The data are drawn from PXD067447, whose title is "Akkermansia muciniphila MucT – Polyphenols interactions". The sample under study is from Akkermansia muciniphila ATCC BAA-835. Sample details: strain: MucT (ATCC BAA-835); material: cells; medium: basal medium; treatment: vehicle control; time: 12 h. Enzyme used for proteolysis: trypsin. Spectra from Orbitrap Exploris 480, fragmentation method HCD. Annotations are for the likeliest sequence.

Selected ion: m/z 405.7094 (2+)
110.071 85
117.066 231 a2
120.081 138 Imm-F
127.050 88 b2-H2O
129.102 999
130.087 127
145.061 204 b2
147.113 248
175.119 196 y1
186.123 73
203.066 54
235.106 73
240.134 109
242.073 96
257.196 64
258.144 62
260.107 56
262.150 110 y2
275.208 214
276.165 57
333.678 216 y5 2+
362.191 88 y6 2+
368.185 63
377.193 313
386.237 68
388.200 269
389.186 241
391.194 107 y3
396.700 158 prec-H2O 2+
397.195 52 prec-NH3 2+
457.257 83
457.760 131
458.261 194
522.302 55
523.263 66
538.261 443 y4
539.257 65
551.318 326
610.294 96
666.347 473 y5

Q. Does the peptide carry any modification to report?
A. No modification to report.

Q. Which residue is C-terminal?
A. Arginine, written R.

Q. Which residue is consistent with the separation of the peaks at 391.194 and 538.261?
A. Here the gap is 147.067, a match for phenylalanine (F) with its residue mass of 147.068.

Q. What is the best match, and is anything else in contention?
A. SGKFESR, probability 99%

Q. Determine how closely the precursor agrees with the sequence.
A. Theoretical m/z = 405.7089, thus error = +1.3 ppm.

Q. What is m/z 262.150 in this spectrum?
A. m/z 262.150 is due to y2, that is, the last 2 residues (SR), charge 1+.